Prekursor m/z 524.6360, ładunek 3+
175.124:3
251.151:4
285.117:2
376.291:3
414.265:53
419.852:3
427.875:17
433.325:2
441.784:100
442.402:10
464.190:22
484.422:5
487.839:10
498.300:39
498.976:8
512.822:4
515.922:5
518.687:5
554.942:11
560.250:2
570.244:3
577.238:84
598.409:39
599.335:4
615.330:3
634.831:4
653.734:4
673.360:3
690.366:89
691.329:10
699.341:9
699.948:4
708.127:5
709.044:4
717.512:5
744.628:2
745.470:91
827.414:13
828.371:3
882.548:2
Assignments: 175.124 = y1 +R | 464.190 = y3 +C(cam)E | 690.366 = y5 +LL | 827.414 = y6 +H | 615.330 = y10^2 | 598.409 = b4 | 745.470 = b5 +F | 882.548 = b6 +H | 441.784 = b6^2 | 498.300 = b7^2 +L | 560.250 = y4-NH3 | 673.360 = y5-NH3 | 251.151 = internal-HL
First choice: (tmt)-IALAFHLLC(cam)ER - 0.99
Modifications: a TMT 6/10/11-plex tag on the N-terminus and carbamidomethylation on C9; Elemental formula: C69[13C]4H119N18[15N]O17S; Precursor mass error: +0.3 ppm; Backbone bonds with an ion: 7 of 10; Protein's organism: Homo sapiens; Specificity: one end was not made by the enzyme; Order not fixed by the main ion series: A2-A4, C9-E10

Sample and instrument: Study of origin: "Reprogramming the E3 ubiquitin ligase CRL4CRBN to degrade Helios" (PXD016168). The sample under study is from Homo sapiens. Experimental condition: run type: fraction series; strain: Jurkat; material: cells; health: T-cell acute lymphoblastic leukemia cell line; time: 4 hours; tmt channels: vehicle (DMSO) x3, ALV1 1 µM, ALV2 1 µM; fraction: 6. Enzymatic digestion was performed using trypsin. The peptide ions were fragmented by CID; the mass spectrometer was Orbitrap Fusion Lumos.